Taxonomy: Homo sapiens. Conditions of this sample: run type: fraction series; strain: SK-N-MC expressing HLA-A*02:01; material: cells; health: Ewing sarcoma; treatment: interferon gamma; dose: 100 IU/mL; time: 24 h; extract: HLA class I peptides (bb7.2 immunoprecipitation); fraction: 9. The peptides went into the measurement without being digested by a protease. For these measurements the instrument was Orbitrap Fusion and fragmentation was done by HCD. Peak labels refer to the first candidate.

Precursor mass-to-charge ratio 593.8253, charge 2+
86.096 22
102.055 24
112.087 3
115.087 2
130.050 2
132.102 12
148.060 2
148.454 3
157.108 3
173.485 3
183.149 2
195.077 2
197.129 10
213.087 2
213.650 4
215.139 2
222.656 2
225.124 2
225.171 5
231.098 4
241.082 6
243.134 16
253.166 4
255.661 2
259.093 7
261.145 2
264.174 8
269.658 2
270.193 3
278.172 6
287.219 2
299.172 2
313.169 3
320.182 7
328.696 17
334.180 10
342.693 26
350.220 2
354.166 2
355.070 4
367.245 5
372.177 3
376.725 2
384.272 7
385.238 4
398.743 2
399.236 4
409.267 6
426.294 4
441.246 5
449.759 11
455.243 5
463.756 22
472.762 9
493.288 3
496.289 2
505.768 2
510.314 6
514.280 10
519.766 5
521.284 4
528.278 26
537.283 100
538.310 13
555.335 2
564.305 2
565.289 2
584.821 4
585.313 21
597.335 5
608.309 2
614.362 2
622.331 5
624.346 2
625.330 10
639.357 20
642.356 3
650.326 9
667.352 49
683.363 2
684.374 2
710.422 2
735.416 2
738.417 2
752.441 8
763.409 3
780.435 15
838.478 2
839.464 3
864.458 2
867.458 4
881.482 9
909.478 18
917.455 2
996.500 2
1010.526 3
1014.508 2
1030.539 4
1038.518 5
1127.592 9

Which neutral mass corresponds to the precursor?
Neutral mass: 1185.636 Da; formula: (m/z − 1.00728) × 2.

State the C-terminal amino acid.
Leucine or isoleucine (L/I).

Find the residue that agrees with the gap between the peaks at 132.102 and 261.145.
The match is glutamate (E): gap 129.043, residue mass 129.043.

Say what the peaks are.
132.102  y1
261.145  y2
917.455  y7
1030.539  y8
270.193  b2
426.294  b3
555.335  b4
278.172  b4^2
684.374  b5
342.693  b5^2
399.236  b6^2
463.756  b7^2
528.278  b8^2
243.134  y2-H2O
372.177  y3-H2O
253.166  b2-NH3
409.267  b3-NH3
538.310  b4-NH3
269.658  b4-NH3^2
667.352  b5-NH3
334.180  b5-NH3^2
780.435  b6-NH3
909.478  b7-NH3
455.243  b7-NH3^2
1038.518  b8-NH3
519.766  b8-NH3^2
584.821  precursor-H2O^2
585.313  precursor-NH3^2
231.098  int. EE-CO
241.082  int. EE-H2O
259.093  int. EE
86.096  Imm-L/I
102.055  Imm-E
112.087  Imm-R-NH3

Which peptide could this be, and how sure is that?
RLREEIEEL, probability 99%

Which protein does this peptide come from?
MLX-interacting protein (MLXIP, Q9HAP2), residues 782 to 790; the same sequence is also encoded elsewhere (other genes: 1).

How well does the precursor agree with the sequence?
The error is +0.6 ppm, given a calculated m/z of 593.8250.

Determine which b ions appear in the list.
b2, b3, b4, b5, b6, b7 and b8.

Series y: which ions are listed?
y1, y2, y7 and y8.